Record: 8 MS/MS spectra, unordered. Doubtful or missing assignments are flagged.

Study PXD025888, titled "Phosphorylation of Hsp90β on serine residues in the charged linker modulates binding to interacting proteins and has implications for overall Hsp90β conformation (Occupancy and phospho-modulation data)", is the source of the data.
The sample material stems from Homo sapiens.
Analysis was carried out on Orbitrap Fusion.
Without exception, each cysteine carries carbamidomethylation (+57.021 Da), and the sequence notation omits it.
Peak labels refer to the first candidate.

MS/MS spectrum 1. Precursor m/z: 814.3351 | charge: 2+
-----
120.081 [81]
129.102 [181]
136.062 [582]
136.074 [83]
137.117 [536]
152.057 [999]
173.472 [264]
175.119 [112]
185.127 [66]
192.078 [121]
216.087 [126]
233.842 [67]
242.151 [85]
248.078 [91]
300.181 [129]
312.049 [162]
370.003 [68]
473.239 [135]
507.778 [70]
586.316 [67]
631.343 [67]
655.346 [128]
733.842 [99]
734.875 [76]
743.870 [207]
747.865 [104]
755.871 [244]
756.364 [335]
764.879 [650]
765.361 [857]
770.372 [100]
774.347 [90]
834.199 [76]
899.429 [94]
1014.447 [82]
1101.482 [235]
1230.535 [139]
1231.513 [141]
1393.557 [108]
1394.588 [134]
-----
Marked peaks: 136.074 Imm-Y | 185.127 y1 | 242.151 y2 | 300.181 b2 | 473.239 y5 | 586.316 y6 | 655.346 y7-98 | 765.361 precursor-98^2 | 770.372 y8-98 | 899.429 y9-98 | 1014.447 y10-98 | 1101.482 y11-98 | 1230.535 y12-98 | 1393.557 y13-98
Potential peptides:
#1 K(+8)YESDEDS(ph)LGSSGR(+10) | 98%
Calculated mass: 1626.6529 Da
Species: Homo sapiens
Neutral mass: 1626.656 Da

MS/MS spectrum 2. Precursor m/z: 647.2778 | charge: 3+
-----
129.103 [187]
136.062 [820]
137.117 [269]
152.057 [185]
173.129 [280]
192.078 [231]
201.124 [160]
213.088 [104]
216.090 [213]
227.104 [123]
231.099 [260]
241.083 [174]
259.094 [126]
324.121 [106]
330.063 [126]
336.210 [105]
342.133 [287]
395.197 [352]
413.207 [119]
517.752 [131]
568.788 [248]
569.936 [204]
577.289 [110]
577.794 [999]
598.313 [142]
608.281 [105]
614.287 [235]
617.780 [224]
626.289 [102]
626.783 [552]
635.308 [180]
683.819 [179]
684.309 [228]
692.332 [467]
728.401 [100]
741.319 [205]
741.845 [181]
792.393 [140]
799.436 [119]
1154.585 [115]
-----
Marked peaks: -
Potential peptides: no confident match
Neutral mass: 1938.812 Da

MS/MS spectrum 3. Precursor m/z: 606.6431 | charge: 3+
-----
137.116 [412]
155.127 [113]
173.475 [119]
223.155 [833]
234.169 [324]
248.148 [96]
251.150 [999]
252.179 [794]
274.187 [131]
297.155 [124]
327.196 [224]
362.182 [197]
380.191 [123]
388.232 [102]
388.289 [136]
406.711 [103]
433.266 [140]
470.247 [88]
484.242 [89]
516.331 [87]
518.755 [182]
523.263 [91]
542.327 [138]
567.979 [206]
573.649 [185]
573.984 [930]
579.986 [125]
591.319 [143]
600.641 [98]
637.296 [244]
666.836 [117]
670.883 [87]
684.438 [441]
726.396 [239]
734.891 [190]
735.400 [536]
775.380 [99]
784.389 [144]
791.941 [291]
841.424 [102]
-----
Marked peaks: 137.116 y1-18 | 155.127 y1 | 223.155 a2 | 234.169 y2-18 | 251.150 b2 | 252.179 y2 | 297.155 int(PAQ) | 362.182 b3-18 | 380.191 b3 | 388.289 y3 | 406.711 b8-18^2 | 433.266 int(PAQK(+8)) | 484.242 b9^2 | 518.755 b10-98^2 | 523.263 y9^2 | 542.327 y10-98^2 | 573.984 precursor-98^3 | 591.319 y10^2 | 600.641 precursor-18^3 | 637.296 b6 | 666.836 b13-98^2 | 670.883 y13-98^2 | 684.438 y6 | 734.891 b14-98^2 | 735.400 y14-98^2 | 784.389 y14^2 | 791.941 y15-98^2
Potential peptides:
#1 HLEAADK(+8)GHS(ph)PAQK(+8)PK(+8) | 99%
Calculated mass: 1816.9047 Da
Species: Homo sapiens
Neutral mass: 1816.907 Da

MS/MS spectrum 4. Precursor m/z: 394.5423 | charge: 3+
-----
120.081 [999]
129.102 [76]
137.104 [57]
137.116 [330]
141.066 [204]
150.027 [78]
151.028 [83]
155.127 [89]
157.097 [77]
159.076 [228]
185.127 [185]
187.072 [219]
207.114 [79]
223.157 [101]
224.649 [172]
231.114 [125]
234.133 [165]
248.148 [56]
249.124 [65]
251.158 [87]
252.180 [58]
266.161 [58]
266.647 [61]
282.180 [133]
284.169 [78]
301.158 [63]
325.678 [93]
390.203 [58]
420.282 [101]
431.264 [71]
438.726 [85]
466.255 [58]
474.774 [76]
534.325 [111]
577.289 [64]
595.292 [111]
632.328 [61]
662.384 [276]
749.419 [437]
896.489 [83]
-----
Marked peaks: 120.081 Imm-F | 129.102 a2 | 137.116 y1-18 | 155.127 y1 | 157.097 b2 | 159.076 int(GE-28) | 187.072 int(GE) | 251.158 int(NK(+8)) | 266.161 y2-18 | 284.169 y2 | 420.282 y3 | 534.325 y4 | 662.384 y6 | 749.419 y7 | 896.489 y8
Potential peptides:
#1 VGEFSGANK(+8)EK(+8) | 99%
Calculated mass: 1180.6059 Da
Species: Homo sapiens
Neutral mass: 1180.605 Da

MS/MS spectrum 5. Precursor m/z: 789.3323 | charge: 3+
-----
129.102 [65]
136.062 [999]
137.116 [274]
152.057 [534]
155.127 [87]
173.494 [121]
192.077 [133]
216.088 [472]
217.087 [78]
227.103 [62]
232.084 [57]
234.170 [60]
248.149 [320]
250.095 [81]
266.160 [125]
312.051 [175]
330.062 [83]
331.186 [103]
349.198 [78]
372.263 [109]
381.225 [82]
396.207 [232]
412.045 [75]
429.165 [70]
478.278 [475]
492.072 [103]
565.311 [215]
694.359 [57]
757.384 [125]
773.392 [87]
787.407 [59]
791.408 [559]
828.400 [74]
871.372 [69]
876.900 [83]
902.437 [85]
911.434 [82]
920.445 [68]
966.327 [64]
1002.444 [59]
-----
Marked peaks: 137.116 y1-18 | 155.127 y1 | 248.149 b2-18 | 266.160 b2 | 349.198 b3-98 | 381.225 y3 | 396.207 y7^2 | 429.165 b3-18 | 478.278 y4 | 565.311 y5 | 694.359 y6 | 773.392 y7-18 | 791.408 y7 | 828.400 y14^2 | 902.437 y8-18 | 911.434 y16-98^2 | 920.445 y8
Potential peptides:
#1 EK(+8)T(ph)PS(ph)PK(+8)EEDEEPESPPEK(+8) | 99%
Calculated mass: 2364.9714 Da
Species: Homo sapiens
Neutral mass: 2364.975 Da

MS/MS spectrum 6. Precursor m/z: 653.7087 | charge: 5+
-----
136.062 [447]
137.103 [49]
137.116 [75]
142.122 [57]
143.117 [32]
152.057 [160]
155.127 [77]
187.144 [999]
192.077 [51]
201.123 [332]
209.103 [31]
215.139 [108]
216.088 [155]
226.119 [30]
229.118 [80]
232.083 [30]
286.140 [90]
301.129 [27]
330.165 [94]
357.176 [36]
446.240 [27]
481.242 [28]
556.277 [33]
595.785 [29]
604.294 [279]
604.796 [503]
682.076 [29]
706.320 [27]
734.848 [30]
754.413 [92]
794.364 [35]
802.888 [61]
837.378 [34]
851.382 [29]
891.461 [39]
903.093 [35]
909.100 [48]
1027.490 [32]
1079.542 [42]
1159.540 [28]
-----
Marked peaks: -
Potential peptides: unassigned
Neutral mass: 3263.507 Da

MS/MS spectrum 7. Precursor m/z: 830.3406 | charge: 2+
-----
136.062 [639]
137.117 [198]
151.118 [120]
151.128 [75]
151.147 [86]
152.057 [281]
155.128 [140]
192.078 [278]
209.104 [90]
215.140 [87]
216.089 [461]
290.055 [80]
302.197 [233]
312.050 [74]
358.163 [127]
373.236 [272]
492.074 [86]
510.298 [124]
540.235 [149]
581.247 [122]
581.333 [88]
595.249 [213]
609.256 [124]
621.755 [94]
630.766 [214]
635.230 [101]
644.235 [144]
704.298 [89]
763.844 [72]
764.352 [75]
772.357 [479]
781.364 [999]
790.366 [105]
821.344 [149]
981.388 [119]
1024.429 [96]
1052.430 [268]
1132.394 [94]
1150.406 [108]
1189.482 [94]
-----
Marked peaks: 137.117 y1-18 | 155.128 y1 | 209.104 int(AH) | 302.197 y2 | 373.236 y3 | 510.298 y4 | 540.235 b4 | 581.333 y5 | 595.249 b11-98^2 | 609.256 b5-98 | 630.766 b12-98^2 | 635.230 b11-18^2 | 644.235 b11^2 | 704.298 b13-98^2 | 781.364 precursor-98^2 | 821.344 precursor-18^2 | 981.388 b9-98 | 1052.430 b10-98 | 1132.394 b10-18 | 1150.406 b10 | 1189.482 b11-98
Potential peptides:
#1 ER(+10)EDS(ph)GDAEAHAFK(+8) | 99%
Calculated mass: 1658.6693 Da
Species: Homo sapiens
Neutral mass: 1658.667 Da

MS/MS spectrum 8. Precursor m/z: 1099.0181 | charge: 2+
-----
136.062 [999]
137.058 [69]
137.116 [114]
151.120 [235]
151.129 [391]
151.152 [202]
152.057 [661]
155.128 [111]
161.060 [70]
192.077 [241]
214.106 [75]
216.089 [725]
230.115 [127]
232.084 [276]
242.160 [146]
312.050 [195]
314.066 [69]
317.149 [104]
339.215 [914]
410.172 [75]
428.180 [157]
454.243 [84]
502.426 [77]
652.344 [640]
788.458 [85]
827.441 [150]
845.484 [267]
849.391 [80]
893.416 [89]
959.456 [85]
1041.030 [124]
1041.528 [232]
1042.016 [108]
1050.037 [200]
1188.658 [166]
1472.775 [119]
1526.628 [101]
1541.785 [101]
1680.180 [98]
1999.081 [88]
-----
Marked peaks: -
Potential peptides: not identified
Neutral mass: 2196.022 Da